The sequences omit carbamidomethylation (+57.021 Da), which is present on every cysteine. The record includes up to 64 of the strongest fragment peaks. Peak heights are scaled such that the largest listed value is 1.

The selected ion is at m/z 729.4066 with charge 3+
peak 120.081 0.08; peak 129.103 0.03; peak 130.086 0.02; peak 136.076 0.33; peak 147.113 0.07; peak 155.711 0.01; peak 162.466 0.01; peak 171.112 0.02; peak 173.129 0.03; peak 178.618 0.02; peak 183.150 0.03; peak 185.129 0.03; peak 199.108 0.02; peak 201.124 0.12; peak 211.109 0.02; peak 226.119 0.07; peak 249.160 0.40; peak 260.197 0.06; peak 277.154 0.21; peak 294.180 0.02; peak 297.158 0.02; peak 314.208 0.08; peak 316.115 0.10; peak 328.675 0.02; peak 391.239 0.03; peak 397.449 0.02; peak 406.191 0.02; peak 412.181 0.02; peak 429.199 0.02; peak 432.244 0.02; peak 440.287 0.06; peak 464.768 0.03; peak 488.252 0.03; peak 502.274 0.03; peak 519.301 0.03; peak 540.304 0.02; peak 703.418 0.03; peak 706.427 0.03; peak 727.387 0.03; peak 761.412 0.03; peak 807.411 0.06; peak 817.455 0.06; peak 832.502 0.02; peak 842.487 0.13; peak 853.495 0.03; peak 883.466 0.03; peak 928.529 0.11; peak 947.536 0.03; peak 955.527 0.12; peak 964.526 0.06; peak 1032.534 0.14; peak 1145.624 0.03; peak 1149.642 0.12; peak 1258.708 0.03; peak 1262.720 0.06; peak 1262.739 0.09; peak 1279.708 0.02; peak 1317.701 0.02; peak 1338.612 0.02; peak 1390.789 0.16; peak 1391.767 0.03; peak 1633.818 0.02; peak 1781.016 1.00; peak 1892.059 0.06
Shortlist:
1. YLEPPLRLEFPQAIQMLK (0.99)
Mods: none
Elemental formula: C103H164N24O26S
Error: +0.5 ppm
Share of listed intensity explained: 62%
Backbone bonds with an ion: 9 of 17
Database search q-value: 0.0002
Observed mass: 2185.198 Da
Fragment matches:
147.113	y1
260.197	y2
391.239	y3
519.301	y4
703.418	y6
928.529	y8
464.768	y8++
842.487	y14++
1781.016	y15
955.527	y16++
277.154	b2
406.191	b3
129.103	y1-H2O
130.086	y1-NH3
502.274	y4-NH3
1892.059	y16-H2O
249.160	a2
185.129	AI internal
226.119	PQ internal
297.158	PQA internal
706.427	PPLRLE internal
120.081	Imm-F
136.076	Imm-Y

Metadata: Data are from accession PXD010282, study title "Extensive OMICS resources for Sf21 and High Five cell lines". The study covers Spodoptera frugiperda and Trichoplusia ni. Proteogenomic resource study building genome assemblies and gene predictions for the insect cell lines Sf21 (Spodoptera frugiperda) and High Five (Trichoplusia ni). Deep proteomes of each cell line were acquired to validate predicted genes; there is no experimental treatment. Conditions of this sample: strain: High Five; material: cells; extract: tryptic peptides, high pH reversed-phase prefractionated; method: MaxQuant Andromeda peak list, HCD FTMS. Protein cleavage by trypsin. Processing: isotope clusters collapsed and converted to charge 1; other peaks left as measured.